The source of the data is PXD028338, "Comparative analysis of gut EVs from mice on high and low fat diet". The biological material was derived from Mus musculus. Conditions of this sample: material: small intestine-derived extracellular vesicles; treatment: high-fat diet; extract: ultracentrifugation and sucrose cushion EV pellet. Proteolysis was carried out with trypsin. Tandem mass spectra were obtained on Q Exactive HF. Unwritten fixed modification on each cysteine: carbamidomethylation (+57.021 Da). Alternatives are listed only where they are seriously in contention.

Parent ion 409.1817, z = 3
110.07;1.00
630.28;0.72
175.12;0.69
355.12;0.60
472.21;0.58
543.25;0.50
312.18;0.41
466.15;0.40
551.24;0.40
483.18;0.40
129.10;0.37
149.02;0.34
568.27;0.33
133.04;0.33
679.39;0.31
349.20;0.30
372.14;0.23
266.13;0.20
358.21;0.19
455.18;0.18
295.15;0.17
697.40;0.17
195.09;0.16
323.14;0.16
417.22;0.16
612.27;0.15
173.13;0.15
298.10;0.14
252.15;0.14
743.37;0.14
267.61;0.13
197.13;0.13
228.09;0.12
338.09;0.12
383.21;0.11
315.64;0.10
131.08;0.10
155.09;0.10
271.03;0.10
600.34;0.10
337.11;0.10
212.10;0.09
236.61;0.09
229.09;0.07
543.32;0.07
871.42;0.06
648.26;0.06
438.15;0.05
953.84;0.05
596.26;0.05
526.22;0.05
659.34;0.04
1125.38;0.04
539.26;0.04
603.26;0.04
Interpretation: GHCQDAPDAVR (prob. 0.65)
Precursor neutral mass: 1224.523 Da
Labelled peaks:
110.07 imm. H
133.04 imm. C(cam)
175.12 y(1)
195.09 b(2)
337.11 b(3)-18
355.12 b(3)
455.18 a(4)
466.15 b(4)-17
483.18 b(4)
526.22 b(10)^2+
743.37 y(7)
871.42 y(8)